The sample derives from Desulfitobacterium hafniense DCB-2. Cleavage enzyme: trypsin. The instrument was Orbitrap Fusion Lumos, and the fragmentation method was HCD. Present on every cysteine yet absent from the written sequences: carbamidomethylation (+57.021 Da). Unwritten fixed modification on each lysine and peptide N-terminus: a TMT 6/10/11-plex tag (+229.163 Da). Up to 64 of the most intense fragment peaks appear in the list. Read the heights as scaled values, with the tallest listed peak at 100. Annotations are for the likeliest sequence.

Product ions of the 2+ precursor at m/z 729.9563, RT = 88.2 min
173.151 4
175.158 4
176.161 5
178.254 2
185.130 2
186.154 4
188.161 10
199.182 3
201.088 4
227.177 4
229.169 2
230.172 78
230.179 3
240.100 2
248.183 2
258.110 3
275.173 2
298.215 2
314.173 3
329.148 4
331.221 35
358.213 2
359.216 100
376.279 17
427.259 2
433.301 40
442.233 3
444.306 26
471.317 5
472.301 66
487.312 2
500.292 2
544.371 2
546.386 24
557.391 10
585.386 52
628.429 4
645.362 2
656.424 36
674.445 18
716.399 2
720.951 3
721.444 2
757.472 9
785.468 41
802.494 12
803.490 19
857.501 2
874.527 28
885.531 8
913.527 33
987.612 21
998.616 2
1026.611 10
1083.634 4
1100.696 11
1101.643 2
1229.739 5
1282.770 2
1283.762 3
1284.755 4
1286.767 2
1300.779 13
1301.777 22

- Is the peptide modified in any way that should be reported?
  Nope.

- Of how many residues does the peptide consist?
  Residues: 9.

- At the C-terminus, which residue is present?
  Lysine [K].

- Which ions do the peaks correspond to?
  359.216 b1; 230.172 intact tag; 472.301 b2; 585.386 b3; 785.468 b5; 433.301 y2; 656.424 b4; 331.221 a1; 913.527 b6; 874.527 y6; 444.306 a2; 546.386 y3; 987.612 y7; 803.490 y5; 674.445 y4; 376.279 y1; 1100.696 y8; 1026.611 b7; 557.391 a3; 757.472 a5; 885.531 a6; 201.088 internal-AE; 628.429 a4; 329.148 internal-AEQ; 1083.634 b8; 227.177 internal-IL; 314.173 internal-LAE; 258.110 internal-EQ; 442.233 internal-LAEQ; 720.951 p-H2O++; 199.182 internal-IL-CO; 298.215 internal-ILA; 998.616 a7; 721.444 p-NH3++; 240.100 internal-EQ-H2O; 185.130 internal-LA; 427.259 internal-ILAE; 857.501 y6-NH3

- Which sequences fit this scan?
  EILAEQLGK (prob. 0.99)

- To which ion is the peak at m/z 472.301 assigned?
  m/z 472.301, ion b2, the first 2 residues (EI), charge 1+.

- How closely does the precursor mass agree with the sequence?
  Using the theoretical m/z of 729.9502, one obtains an error of +8.3 ppm.

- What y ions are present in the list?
  y1, y2, y3, y4, y5, y6, y7 and y8.

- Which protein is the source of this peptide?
  FAD-dependent pyridine nucleotide-disulphide oxidoreductase (Dhaf_0851, B8FX28), residues 397 to 405.